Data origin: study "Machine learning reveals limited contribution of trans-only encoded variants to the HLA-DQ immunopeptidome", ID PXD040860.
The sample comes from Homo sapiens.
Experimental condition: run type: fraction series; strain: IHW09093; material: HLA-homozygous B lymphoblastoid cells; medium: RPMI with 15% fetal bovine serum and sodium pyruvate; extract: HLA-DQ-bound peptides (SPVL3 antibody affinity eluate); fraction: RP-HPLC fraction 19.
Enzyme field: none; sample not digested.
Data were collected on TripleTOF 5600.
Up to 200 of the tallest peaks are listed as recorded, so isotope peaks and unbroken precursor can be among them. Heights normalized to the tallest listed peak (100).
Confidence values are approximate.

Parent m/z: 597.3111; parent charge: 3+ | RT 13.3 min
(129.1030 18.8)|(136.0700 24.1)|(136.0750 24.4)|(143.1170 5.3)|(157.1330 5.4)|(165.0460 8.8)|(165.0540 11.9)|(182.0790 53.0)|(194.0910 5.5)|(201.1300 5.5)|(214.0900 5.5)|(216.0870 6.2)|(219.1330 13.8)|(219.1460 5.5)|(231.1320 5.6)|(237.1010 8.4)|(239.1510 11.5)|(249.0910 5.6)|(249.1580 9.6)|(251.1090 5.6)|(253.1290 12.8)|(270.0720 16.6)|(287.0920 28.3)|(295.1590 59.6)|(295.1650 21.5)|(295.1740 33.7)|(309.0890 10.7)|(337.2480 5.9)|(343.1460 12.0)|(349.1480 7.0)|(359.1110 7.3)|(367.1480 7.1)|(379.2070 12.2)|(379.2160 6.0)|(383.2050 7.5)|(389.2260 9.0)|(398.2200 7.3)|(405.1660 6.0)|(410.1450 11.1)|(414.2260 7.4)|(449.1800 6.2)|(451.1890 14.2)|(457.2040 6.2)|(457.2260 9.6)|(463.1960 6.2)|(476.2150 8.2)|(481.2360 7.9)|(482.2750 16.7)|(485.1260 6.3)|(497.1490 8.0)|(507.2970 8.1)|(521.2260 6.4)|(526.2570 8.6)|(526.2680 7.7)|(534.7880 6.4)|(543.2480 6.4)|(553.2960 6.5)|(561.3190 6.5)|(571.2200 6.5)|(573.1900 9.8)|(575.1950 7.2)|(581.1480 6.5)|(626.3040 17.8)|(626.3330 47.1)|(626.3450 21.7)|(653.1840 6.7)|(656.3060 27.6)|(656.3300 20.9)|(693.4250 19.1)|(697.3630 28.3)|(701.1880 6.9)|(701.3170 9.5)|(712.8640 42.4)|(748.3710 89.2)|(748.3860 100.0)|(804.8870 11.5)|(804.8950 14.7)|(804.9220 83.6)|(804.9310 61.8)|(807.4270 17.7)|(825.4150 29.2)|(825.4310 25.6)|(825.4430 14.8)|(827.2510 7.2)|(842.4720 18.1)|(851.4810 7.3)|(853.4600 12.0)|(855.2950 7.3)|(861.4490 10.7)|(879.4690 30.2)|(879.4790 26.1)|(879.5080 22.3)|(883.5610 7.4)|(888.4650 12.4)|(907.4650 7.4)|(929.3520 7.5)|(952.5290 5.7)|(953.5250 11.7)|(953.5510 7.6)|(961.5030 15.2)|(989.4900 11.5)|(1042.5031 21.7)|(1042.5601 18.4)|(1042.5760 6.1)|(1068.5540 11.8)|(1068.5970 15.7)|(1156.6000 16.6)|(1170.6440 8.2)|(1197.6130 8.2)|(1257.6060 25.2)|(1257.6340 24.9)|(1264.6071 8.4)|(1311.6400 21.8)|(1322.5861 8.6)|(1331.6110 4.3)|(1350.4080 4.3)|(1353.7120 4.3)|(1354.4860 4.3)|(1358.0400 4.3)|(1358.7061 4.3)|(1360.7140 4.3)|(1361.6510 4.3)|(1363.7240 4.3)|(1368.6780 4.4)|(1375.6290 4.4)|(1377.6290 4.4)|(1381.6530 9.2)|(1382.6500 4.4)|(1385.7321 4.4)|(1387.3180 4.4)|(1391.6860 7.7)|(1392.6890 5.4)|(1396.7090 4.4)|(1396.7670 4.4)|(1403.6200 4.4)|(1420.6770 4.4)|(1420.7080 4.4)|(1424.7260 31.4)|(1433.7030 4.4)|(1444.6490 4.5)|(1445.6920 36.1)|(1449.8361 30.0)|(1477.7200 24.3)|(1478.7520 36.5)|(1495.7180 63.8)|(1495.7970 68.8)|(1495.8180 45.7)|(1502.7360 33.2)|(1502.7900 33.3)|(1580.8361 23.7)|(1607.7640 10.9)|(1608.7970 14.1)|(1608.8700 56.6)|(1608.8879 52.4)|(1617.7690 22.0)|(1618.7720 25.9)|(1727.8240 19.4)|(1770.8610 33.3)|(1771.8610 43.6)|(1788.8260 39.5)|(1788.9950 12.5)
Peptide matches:
- VPREAGSQKDENLALY, probability 99%
Mods: none; Monoisotopic mass: 1788.9006 Da; Error: +6.1 ppm; Share of listed intensity explained: 29%; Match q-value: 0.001; Protein: Transferrin receptor protein 1 (TFRC, P02786); Residues: 153-168; Protein's organism: Homo sapiens
Peak annotations:
ion	m/z
imm. Y	136.08
y1	182.08
y2	295.17
int PRE	383.21
b4	482.28
b10-17^2+	526.26
b10^2+	534.79
b5	553.30
b12^2+	656.31
b7	697.36
b13^2+	712.86
b14^2+	748.39
b15^2+	804.92
b8-18	807.43
b8	825.42
b9	953.53
b10	1068.55
b11	1197.61
b12	1311.64
a13	1396.71
y13-17	1420.68
b13	1424.73
b14-18	1477.72
b14-17	1478.75
b14	1495.72
a15	1580.84
b15	1608.87